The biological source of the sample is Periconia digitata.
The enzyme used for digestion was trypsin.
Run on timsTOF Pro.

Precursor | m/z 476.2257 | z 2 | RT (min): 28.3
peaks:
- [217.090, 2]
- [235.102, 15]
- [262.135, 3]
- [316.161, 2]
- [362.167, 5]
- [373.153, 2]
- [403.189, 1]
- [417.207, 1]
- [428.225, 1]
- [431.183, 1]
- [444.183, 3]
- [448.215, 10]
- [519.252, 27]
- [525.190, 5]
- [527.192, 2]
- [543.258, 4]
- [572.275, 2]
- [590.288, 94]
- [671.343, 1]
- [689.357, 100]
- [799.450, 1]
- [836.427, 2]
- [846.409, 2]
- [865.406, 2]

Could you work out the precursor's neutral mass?
The value is 950.437 Da, the product of (m/z − 1.00728) and 2.

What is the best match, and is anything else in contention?
DFVAAWDK
Confidence: 99%
Next best: none close

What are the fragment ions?
y6 = 689.357 | y5 = 590.288 | y4 = 519.252 | a2 = 235.102 | y3 = 448.215 | b3 = 362.167 | int AAWD = 444.183 | y2 = 262.135 | y5-H2O = 572.275 | y7 = 836.427 | int VAAW = 428.225 | y3-NH3 = 431.183 | y6-H2O = 671.343

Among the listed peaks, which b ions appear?
b3.

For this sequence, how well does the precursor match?
The theoretical m/z is 476.2322, which gives an error of -13.6 ppm.

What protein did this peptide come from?
Catalase-peroxidase (katG, A0A9W4U6S2), residues 730 to 737.

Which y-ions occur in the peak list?
y2, y3, y4, y5, y6 and y7.